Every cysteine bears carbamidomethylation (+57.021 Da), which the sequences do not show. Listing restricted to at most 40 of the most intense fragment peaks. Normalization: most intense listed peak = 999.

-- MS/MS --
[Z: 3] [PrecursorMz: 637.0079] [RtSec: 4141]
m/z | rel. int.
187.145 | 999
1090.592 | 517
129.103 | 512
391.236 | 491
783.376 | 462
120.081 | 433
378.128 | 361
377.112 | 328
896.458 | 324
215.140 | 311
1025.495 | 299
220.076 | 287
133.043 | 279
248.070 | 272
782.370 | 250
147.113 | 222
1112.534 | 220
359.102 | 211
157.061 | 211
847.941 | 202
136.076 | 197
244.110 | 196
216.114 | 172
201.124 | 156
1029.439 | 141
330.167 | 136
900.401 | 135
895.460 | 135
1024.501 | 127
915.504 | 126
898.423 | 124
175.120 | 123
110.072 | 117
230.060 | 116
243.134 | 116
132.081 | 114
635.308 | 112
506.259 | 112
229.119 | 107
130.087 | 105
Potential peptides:
1. TLDFDVKPGGVVQTFSAK 60%
Observed mass: 1908.002 Da
Identified fragments: 120.081 -> imm(F); 129.103 -> y1-H2O; 130.087 -> y1-NH3; 147.113 -> y1; 187.145 -> a2; 201.124 -> y2-NH3; 215.140 -> b2; 330.167 -> b3; 378.128 -> int. DFD; 847.941 -> y16^2; 1090.592 -> y11
Further peaks fit a co-eluting peptide: CSELFEDPFK, 2+, precursor 636.29. Ions: 248.070 -> b2; 377.112 -> b3; 391.236 -> y3; 506.259 -> y4; 635.308 -> y5; 782.370 -> y6; 895.460 -> y7; 1024.501 -> y8

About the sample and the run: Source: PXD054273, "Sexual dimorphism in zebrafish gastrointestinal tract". Origin (species): Danio rerio. Experimental condition: material: gastrointestinal tract. Proteolysis was carried out with trypsin. These are HCD spectra acquired on Q Exactive HF.